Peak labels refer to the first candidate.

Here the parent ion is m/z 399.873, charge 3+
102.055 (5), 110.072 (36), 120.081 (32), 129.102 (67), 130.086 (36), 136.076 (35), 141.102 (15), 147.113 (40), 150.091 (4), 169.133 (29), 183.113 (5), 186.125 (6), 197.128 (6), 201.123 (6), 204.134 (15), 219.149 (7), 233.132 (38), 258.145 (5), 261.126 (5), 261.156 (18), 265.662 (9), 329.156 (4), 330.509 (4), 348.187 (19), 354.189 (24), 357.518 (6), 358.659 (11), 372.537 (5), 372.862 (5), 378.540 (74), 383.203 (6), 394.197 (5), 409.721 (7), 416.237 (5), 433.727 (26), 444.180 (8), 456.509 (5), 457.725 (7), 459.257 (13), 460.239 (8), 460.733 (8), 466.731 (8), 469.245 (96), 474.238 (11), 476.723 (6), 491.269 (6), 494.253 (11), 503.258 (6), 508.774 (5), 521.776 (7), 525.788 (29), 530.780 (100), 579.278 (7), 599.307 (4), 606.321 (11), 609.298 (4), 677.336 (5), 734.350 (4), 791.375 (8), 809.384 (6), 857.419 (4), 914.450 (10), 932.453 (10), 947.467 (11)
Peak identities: 469.245 y9(2+); 378.540 parent-CH4SO(3+); 129.102 y1-H2O; 147.113 y1; 233.132 a2; 130.086 y1-NH3; 120.081 immonium F; 525.788 y10(2+); 433.727 y8(2+); 348.187 y4; 261.156 y3; 204.134 y2; 460.239 y9-H2O(2+); 460.733 y9-NH3(2+); 186.125 y2-H2O; 383.203 y7(2+); 197.128 b2-CH4SO; 261.126 b2; 394.197 parent-NH3(3+); 599.307 parent(2+); 609.298 y6
Peptide: M(ox)LATRNFSGGK, probability 99%
Modified residues: oxidation on M1
Formula: C50H84N16O16S
Monoisotopic mass: 1196.5972 Da
Share of listed intensity explained: 52%
Bond coverage: 9 of 10
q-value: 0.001
Species: Homo sapiens
Order not fixed by the main ion series: N6-F7

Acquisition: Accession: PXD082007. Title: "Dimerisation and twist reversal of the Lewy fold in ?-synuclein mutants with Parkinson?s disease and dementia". The sample was taken from Homo sapiens. Sample details: material: brain; extract: sarkosyl-insoluble fraction; method: label-free LC-MS/MS, Q Exactive Plus. The protein sample was treated with trypsin for digestion. The data were collected using HCD fragmentation.